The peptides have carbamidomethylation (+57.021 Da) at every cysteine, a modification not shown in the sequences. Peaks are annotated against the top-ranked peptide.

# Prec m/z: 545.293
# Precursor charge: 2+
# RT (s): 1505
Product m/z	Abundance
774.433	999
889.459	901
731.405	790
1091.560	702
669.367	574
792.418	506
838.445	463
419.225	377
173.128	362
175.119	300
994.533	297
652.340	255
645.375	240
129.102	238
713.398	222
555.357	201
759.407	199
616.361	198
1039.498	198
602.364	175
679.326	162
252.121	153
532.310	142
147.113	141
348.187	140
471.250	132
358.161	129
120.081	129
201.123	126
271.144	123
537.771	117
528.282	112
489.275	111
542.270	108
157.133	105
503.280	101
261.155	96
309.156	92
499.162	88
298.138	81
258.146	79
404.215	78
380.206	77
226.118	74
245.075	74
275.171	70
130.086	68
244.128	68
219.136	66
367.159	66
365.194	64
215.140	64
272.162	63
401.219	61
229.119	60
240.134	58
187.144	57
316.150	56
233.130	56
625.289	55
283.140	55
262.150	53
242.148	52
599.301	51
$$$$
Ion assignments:
774.43: y7+
889.46: y8+
419.23: y4+
173.13: a2+
129.10: y1-H2O+
532.31: y5+
147.11: y1+
348.19: y3+
358.16: internal IDE
201.12: b2+
261.16: y2+
298.14: b3-H2O+
258.15: y5-NH3++
130.09: y1-NH3+
244.13: y2-NH3+
272.16: internal IAS
316.15: b3+
Assignment: SIDELIASNK
Reliability: 99%
Modified residues: none | Molecular formula: C46H80N12O18 | Calculated monoisotopic mass: 1088.5714 Da | Bonds covered: 7 of 9 | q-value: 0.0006 | Protein: Glutaredoxin (CHLRE_07g325743v5, A0A2K3DJF6) | Species: Chlamydomonas reinhardtii
Probably co-isolated: ESVSALVEGAK (2+, m/z 545.29): y3+ 275.17, y4+ 404.22, y5+ 503.28, y6+ 616.36

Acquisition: Species of origin: Chlamydomonas reinhardtii. Experimental condition: material: cells, membrane-enriched pellet; treatment: UV-B; time: 16 h; medium: High Salt Medium. The peptides result from digestion with trypsin. The experiment used Q Exactive HF as its mass spectrometer.